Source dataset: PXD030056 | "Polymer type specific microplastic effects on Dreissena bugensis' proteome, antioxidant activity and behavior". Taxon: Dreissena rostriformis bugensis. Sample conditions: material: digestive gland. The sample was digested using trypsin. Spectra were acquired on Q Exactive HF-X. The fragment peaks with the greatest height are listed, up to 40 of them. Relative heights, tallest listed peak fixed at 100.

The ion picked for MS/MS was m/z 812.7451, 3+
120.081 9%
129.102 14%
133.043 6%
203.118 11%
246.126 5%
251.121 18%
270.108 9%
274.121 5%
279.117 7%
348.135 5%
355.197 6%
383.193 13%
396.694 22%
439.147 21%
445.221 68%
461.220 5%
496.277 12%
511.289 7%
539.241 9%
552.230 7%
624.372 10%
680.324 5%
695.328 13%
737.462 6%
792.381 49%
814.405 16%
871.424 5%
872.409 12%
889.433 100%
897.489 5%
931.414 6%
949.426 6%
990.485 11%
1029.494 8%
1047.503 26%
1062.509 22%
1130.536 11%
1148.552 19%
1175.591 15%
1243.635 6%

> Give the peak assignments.
539.241 → y4
695.328 → y6
792.381 → y7
396.694 → y7^2
889.433 → y8
445.221 → y8^2
990.485 → y9
1047.503 → y10
1148.552 → y11
279.117 → b2
439.147 → b3
552.230 → b4
680.324 → b5
949.426 → b8
1062.509 → b9
1175.591 → b10
872.409 → y8-NH3
1029.494 → y10-H2O
1130.536 → y11-H2O
931.414 → b8-H2O
251.121 → a2
246.126 → int(C[Carbamidomethyl]L-CO)
270.108 → int(PGD)
274.121 → int(C[Carbamidomethyl]L)
383.193 → int(PGDL)
496.277 → int(PGDLI)
120.081 → immonium F
133.043 → immonium C(cam)

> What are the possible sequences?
{"FMC[Carbamidomethyl]LKPGDLILTGTPPGVGC[Carbamidomethyl]FR": "very strong, 99%"}

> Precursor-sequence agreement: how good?
The calculated value is m/z 812.7461, and the resulting error is -1.2 ppm.

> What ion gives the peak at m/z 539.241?
m/z 539.241 is labelled y4, which refers to the last 4 residues (GCFR), charge 1+.

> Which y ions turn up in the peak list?
y4, y6, y7, y8, y9, y10 and y11.

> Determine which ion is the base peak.
m/z 889.433 is assigned as y8, that is, the last 8 residues (PPGVGCFR), charge 1+.